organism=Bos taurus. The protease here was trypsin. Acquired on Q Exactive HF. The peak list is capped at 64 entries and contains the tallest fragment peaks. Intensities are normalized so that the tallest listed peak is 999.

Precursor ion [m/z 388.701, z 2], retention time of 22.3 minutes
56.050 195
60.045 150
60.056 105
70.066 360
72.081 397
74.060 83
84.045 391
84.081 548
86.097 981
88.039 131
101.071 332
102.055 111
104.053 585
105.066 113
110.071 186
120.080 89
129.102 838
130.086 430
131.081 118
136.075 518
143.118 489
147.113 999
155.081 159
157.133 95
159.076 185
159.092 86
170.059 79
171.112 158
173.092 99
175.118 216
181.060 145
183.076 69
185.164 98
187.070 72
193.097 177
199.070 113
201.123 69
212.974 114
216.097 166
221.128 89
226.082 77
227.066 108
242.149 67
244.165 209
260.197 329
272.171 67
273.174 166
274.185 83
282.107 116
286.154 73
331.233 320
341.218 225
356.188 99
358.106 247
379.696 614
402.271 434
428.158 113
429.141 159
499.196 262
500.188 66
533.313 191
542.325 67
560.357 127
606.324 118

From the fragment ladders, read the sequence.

The precursor m/z of 388.701 at charge 2+ translates to a neutral mass of 775.387 Da.

The y-ion series, read from the C-terminus, with a start of 19.018 (water plus a proton):
y1 147.113: +128.095 = K
y2 260.197: +113.084 = L/I
y3 331.233: +71.036 = A
y4 402.271: +71.038 = A
y5 533.313: +131.042 = M
The gap from the last y ion to the whole peptide (MH+) is 243.08, which corresponds to a gap that may be D + Q, or E + N, or G + W (this step gives no order)

From these steps alone: <243.08>MAALK. Any L could be I.

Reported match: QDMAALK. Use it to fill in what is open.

QD weighs 243.086, for the gap of 243.08.
Total: 775.390 Da calculated, 775.387 Da from the precursor.

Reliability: 99%
Peak identities: y1 at 147.113, immonium L/I at 86.097, y1-H2O at 129.102, precursor-H2O^2+ at 379.696, immonium M at 104.053, immonium K-NH3 at 84.081, y4 at 402.271, y1-NH3 at 130.086, immonium Q-NH3 at 84.045, a1 at 101.071, y2 at 260.197, y3 at 331.233, b5-H2O at 499.196, b3-NH3 at 358.106, y5 at 533.313, a2 at 216.097, b4-NH3 at 429.141, immonium D at 88.039, b4-H2O at 428.158, b2-NH3 at 227.066, b2-H2O at 226.082